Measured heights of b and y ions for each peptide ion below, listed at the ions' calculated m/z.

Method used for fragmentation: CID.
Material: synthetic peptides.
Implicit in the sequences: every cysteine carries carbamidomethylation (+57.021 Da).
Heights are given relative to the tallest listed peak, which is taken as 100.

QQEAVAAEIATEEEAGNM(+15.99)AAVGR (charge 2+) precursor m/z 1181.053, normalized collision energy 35
1421.633 : 100 y14
1350.595 : 98 y13
1120.505 : 93 y11
1627.745 : 90 b16
791.383 : 78 y8
991.463 : 78 y10
862.420 : 72 y9
1534.717 : 62 y15
1249.548 : 61 y12
1663.759 : 58 y16
1805.833 : 44 y18
1011.511 : 36 b10
940.473 : 35 b9
1570.723 : 28 b15
1499.686 : 27 b14
1241.601 : 27 b12
1734.796 : 26 y17
556.273 : 22 b5
734.361 : 22 y7
1112.558 : 19 b11
627.310 : 17 b6
1959.860 : 17 b19
698.347 : 16 b7
402.246 : 15 y4
1888.823 : 14 b18
1741.787 : 12 b17
620.318 : 12 y6
473.283 : 12 y5
1370.643 : 10 b13
711.320 : 9 y14++
827.389 : 8 b8
1975.939 : 8 y20
1904.902 : 5 y19
457.204 : 4 b4
675.801 : 3 y13++
832.383 : 3 y16++
331.209 : 3 y3
625.278 : 2 y12++
988.473 : 2 y20++
386.167 : 1 b3

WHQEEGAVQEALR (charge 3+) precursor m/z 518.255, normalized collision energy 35
469.212 : 100 b8++
616.341 : 96 y5
488.283 : 51 y4
597.762 : 43 b10++
838.348 : 38 b7
533.241 : 30 b9++
419.678 : 29 b7++
359.240 : 28 y3
358.208 : 24 y6++
633.281 : 21 b11++
308.674 : 19 y5++
937.416 : 15 b8
715.410 : 14 y6
288.203 : 12 y2
689.823 : 9 b12++
175.119 : 6 y1
710.289 : 5 b5
581.247 : 4 b4
422.238 : 4 y8++
767.311 : 3 b6
452.204 : 3 b3
324.146 : 2 b2
393.727 : 2 y7++
384.159 : 1 b6++
355.648 : 1 b5++
843.468 : 1 y8
786.447 : 1 y7
551.280 : 1 y10++
1065.475 : 1 b9
486.759 : 1 y9++
291.127 : 1 b4++
244.645 : 1 y4++
972.511 : 1 y9

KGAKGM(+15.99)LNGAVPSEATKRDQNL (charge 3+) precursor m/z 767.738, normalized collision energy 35
629.823 : 100 y11++
958.978 : 63 y18++
702.397 : 62 b7
1043.567 : 61 b11
1258.639 : 59 y11
964.505 : 40 b19++
714.876 : 24 y13++
945.511 : 24 y8
645.331 : 22 y5
679.357 : 22 y12++
743.386 : 18 y14++
714.369 : 17 b15++
522.287 : 17 b11++
678.851 : 16 b14++
874.474 : 16 y7
930.468 : 16 y17++
473.259 : 14 y8++
385.256 : 14 b4
1087.055 : 14 y21++
1161.586 : 12 y10
944.498 : 12 b10
589.313 : 11 b6
1028.534 : 9 b20++
873.461 : 8 b9
1085.555 : 8 b21++
816.440 : 8 b8
374.203 : 8 y3
442.277 : 8 b5
472.753 : 8 b10++
581.297 : 8 y10++
570.813 : 7 b12++
800.408 : 7 y15++
489.230 : 6 y4
906.991 : 6 b18++
1074.554 : 6 y9
387.217 : 5 y6++
437.234 : 5 b9++
437.741 : 5 y7++
1058.544 : 5 y20++
1357.707 : 5 y12
614.329 : 4 b13++
828.941 : 4 b17++
323.169 : 3 y5++
1356.694 : 3 b14
773.426 : 3 y6
257.161 : 3 b3
1427.731 : 1 b15
1140.619 : 1 b12
246.145 : 1 y2

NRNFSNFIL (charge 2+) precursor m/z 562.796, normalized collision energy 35
497.249 : 100 b8++
880.406 : 27 b7
440.707 : 25 b7++
245.186 : 5 y2
733.338 : 5 b6
993.490 : 4 b8
532.263 : 3 b4
392.254 : 2 y3
619.295 : 2 b5
506.297 : 1 y4
593.329 : 1 y5
271.151 : 1 b2
854.441 : 1 y7
385.194 : 1 b3
740.398 : 1 y6
505.775 : 1 y8++
367.172 : 1 b6++
266.635 : 1 b4++
310.151 : 1 b5++
1010.542 : 1 y8

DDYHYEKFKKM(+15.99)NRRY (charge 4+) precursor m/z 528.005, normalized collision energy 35
506.279 : 100 y7++
579.814 : 84 y8++
386.878 : 49 y8+++
789.914 : 38 y11++
823.289 : 31 b6
442.232 : 27 y6++
472.591 : 26 y10+++
643.861 : 25 y9++
665.328 : 19 y14+++
708.382 : 16 y10++
231.061 : 14 b2
501.231 : 9 b11+++
613.777 : 8 b9++
203.447 : 8 y4+++
694.247 : 7 b5
951.384 : 5 b7
531.183 : 4 b4
539.245 : 4 b12+++
409.521 : 4 b9+++
476.196 : 4 b7++
549.730 : 3 b8++
412.148 : 3 b6++
591.279 : 3 b13+++
337.855 : 3 y7+++
338.182 : 3 y2
494.283 : 2 y3
394.124 : 2 b3
608.326 : 2 y4
378.185 : 1 y5++
304.667 : 1 y4++
858.444 : 1 y12++
247.645 : 1 y3++
252.459 : 1 y5+++
808.364 : 1 b12++
347.627 : 1 b5++
366.822 : 1 b8+++
1098.453 : 1 b8
182.081 : 1 y1
165.433 : 1 y3+++
266.095 : 1 b4++
317.800 : 1 b7+++
1226.548 : 1 b9
751.343 : 1 b11++
886.415 : 1 b13++
755.362 : 1 y5
939.975 : 1 y13++
883.457 : 1 y6
295.157 : 1 y6+++
1011.552 : 1 y7
997.489 : 1 y14++

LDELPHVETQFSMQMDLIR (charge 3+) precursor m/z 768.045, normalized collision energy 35
647.354 : 100 y5
906.454 : 69 y7
993.486 : 63 y8
516.314 : 58 y4
916.445 : 57 y15++
655.325 : 56 b11++
1064.508 : 54 b18++
775.413 : 52 y6
828.390 : 48 b14++
1037.508 : 30 y17++
685.334 : 29 y11++
698.841 : 28 b12++
951.424 : 27 b16++
570.781 : 27 y9++
893.911 : 26 b15++
581.791 : 26 b10++
1140.554 : 25 y9
1162.574 : 24 b10
471.245 : 19 b4
933.468 : 19 b8
1309.642 : 17 b11
1034.515 : 17 b9
568.298 : 16 b5
1007.966 : 16 b17++
288.203 : 14 y2
401.287 : 14 y3
497.246 : 14 y8++
358.161 : 12 b3
705.357 : 12 b6
1095.022 : 10 y18++
799.389 : 10 y13++
804.425 : 10 b7
634.810 : 10 y10++
972.987 : 9 y16++
453.730 : 9 y7++
388.210 : 9 y6++
229.118 : 7 b2
467.237 : 6 b8++
1527.715 : 4 b13
353.182 : 3 b6++
1396.674 : 3 b12
324.181 : 3 y5++
1369.660 : 2 y11
1268.613 : 2 y10
1498.703 : 1 y12

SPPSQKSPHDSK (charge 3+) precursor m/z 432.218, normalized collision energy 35
555.781 : 100 y10++
531.254 : 66 b10++
234.145 : 21 y2
399.709 : 11 y7++
335.661 : 9 y6++
473.741 : 5 b9++
185.092 : 4 b2
369.177 : 4 b4
574.770 : 3 b11++
292.145 : 3 y5++
497.235 : 2 b5
670.315 : 2 y6
625.330 : 2 b6
583.283 : 2 y5
147.113 : 1 y1
349.172 : 1 y3
313.169 : 1 b6++
175.090 : 1 y3++
712.362 : 1 b7
282.145 : 1 b3
356.685 : 1 b7++
463.738 : 1 y8++

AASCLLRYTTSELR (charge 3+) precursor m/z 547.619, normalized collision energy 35
749.888 : 100 y12++
518.766 : 88 b9++
504.278 : 79 y4
605.325 : 75 y5
569.814 : 35 y9++
706.372 : 35 y11++
706.373 : 35 y6
513.272 : 28 y8++
626.356 : 21 y10++
417.246 : 16 y3
503.228 : 14 b5
386.710 : 14 b7++
468.242 : 13 b8++
869.436 : 12 y7
288.203 : 8 y2
303.166 : 7 y5++
772.413 : 6 b7
677.327 : 6 b12++
616.312 : 6 b6
733.869 : 5 b13++
612.806 : 4 b11++
230.114 : 4 b3
785.406 : 4 y13++
435.222 : 4 y7++
390.144 : 4 b4
353.690 : 3 y6++
1036.524 : 3 b9
935.477 : 3 b8
175.119 : 2 y1
252.642 : 2 y4++
209.126 : 1 y3++
1137.572 : 1 b10
1251.706 : 1 y10
1224.604 : 1 b11